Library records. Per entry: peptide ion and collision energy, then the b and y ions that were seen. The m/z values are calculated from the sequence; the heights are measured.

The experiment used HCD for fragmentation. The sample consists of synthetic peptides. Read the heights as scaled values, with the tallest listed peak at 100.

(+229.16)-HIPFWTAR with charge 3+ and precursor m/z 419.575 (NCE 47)
175.119 31 y1
184.118 5 b1²⁺
246.156 7 y2
347.204 13 y3
367.229 100 b1
480.313 14 b2
533.283 11 y4
680.352 6 y5
777.404 1 y6

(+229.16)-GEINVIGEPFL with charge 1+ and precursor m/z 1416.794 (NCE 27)
376.223 5 y3
416.234 5 b2
529.318 6 b3
643.361 11 b4
742.430 33 b5
855.514 52 b6
912.535 15 b7
1041.578 100 b8
1138.631 3 b9
1285.699 9 b10

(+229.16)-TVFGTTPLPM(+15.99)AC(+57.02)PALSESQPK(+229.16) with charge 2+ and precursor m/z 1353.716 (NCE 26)
331.218 4 b1
376.276 6 y1
430.286 10 b2
473.328 100 y2
577.355 12 b3
601.387 5 y3
634.376 5 b4
688.419 14 y4
735.424 16 b5
817.462 4 y5
830.915 5 y13²⁺
836.472 59 b6
904.494 18 y6
935.984 5 y15²⁺
986.508 3 y16²⁺
1017.578 5 y7
1046.608 45 b8
1088.615 1 y8
1139.076 2 y19²⁺
1185.668 16 y9
1290.697 20 b10
1345.698 42 y10
1361.734 3 b11
1416.735 3 y11
1521.764 5 b12
1660.824 10 y13
1870.960 3 y15

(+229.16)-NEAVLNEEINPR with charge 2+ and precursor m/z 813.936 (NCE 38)
175.119 30 y1
272.172 93 y2
344.213 70 b1
386.215 22 y3
473.256 98 b2
499.299 63 y4
544.293 100 b3
628.341 35 y5
643.361 93 b4
756.445 46 b5
870.488 22 b6
871.427 22 y7
984.511 28 y8
999.531 22 b7
1083.579 20 y9
1128.573 30 b8
1154.616 28 y10
1241.657 7 b9
1283.659 13 y11
1355.700 7 b10

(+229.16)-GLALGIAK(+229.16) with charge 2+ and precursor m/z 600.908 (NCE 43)
287.192 63 b1
376.276 52 y1
400.276 79 b2
401.273 9 y6²⁺
447.313 59 y2
471.313 100 b3
560.397 14 y3
584.397 43 b4
617.418 53 y4
641.418 77 b5
730.502 25 y5
754.502 26 b6
801.540 18 y6
825.540 13 b7
914.624 5 y7

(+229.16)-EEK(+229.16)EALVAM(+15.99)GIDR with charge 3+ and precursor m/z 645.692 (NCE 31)
175.119 100 y1
290.146 4 y2
359.213 11 b1
423.260 15 b3²⁺
460.251 14 y4
487.782 42 b4²⁺
523.300 44 b5²⁺
579.842 73 b6²⁺
629.376 65 b7²⁺
664.895 50 b8²⁺
678.324 10 y6
724.411 5 y11²⁺
738.413 11 b9²⁺
766.923 14 b10²⁺
777.392 5 y7
788.932 7 y12²⁺
880.979 44 b12²⁺
890.476 83 y8
1158.677 7 b6
1257.745 4 b7

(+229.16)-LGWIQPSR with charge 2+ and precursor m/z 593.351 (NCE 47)
175.119 64 y1
262.151 4 y2
343.254 31 b1
359.204 40 y3
400.276 78 b2
487.262 8 y4
586.355 100 b3
600.346 9 y5
699.439 22 b4
786.426 3 y6
827.498 7 b5
843.447 15 y7

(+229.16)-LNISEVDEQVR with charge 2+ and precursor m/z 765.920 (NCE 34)
175.119 56 y1
343.254 37 b1
402.246 24 y3
457.297 33 b2
531.289 100 y4
570.381 18 b3
657.413 11 b4
745.384 15 y6
786.456 35 b5
885.524 19 b6
961.458 31 y8
1000.551 75 b7
1074.543 20 y9
1129.594 16 b8
1188.585 32 y10
1257.652 9 b9
1356.721 14 b10

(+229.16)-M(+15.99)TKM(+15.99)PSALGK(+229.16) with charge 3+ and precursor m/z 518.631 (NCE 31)
303.678 14 b3²⁺
376.276 48 y1
377.195 16 b4²⁺
401.255 16 y6²⁺
433.297 100 y2
469.238 5 b6²⁺
504.756 21 b7²⁺
546.381 70 y3
561.298 5 b8²⁺
606.348 11 b3
617.418 50 y4
704.450 20 y5
753.384 12 b4
801.503 39 y6

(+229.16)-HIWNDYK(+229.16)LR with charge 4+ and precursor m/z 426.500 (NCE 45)
175.119 48 y1
184.118 8 b1²⁺
288.203 6 y2
323.234 4 y3²⁺
333.700 1 b3²⁺
367.229 100 b1
404.766 14 y4²⁺
462.279 4 y5²⁺
480.313 17 b2
519.301 5 y6²⁺
612.340 2 y7²⁺
1037.594 1 y6

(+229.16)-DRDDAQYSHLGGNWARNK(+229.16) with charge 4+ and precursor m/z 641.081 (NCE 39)
251.153 17 b2²⁺
308.666 27 b3²⁺
323.714 2 y3²⁺
345.197 30 b1
366.180 100 b4²⁺
376.276 45 y1
401.698 9 b5²⁺
461.260 8 y10³⁺
465.728 42 b6²⁺
490.319 28 y2
496.574 2 b11³⁺
501.298 2 b2
537.804 6 y7²⁺
547.259 19 b7²⁺
553.596 8 b13³⁺
566.315 69 y8²⁺
590.775 31 b8²⁺
616.325 8 b3
622.857 64 y9²⁺
659.305 22 b9²⁺
691.386 23 y10²⁺
715.847 7 b10²⁺
731.352 14 b4
734.902 22 y11²⁺
739.709 3 y17³⁺
744.357 6 b11²⁺
802.389 21 b5
816.434 12 y12²⁺
829.890 6 b13²⁺
915.982 7 y14²⁺
930.448 9 b6
973.495 6 y15²⁺
1093.511 5 b7
1131.622 7 y8
1180.543 8 b8
1244.706 3 y9